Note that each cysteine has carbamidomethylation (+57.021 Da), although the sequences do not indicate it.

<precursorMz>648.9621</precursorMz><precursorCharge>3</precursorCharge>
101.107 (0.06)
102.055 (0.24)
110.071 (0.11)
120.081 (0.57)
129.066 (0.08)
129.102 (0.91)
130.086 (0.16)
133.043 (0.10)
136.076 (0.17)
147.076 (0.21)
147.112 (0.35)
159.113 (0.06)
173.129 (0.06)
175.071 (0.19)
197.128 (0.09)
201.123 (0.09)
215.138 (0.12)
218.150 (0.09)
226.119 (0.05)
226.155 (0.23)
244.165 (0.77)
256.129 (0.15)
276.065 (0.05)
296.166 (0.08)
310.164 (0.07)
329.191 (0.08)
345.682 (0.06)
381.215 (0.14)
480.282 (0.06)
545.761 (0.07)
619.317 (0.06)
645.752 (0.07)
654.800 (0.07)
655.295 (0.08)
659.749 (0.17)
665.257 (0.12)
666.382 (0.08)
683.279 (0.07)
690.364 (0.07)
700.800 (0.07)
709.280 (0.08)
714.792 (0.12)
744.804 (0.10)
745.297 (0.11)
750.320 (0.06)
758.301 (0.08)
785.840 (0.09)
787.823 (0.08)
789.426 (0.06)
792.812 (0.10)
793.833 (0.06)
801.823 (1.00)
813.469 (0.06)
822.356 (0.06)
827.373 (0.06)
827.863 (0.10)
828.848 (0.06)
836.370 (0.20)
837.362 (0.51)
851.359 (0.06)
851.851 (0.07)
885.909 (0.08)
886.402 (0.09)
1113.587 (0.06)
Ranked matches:
1. SSVTFDCSLGPEVANVPK with a calcium ion in place of two protons (+37.947 Da) (unlocalised), probability 0.40
2. another sequence or form, probability 0.60
Annotation:
- y1, 147.112
- y2, 244.165
- y14 2+, 785.840
- y15 2+, 836.370
- y16 2+, 885.909
- b2, 175.071
- y1-H2O, 129.102
- y1-NH3, 130.086
- y2-H2O, 226.155
- y15-NH3 2+, 827.863
- b3-H2O, 256.129
- a2, 147.076
- imm. K, 101.107
- imm. E, 102.055
- imm. F, 120.081
- imm. C(cam), 133.043

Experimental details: Peptides were generated by digestion with trypsin. Acquisition instrument: Orbitrap Exploris 480.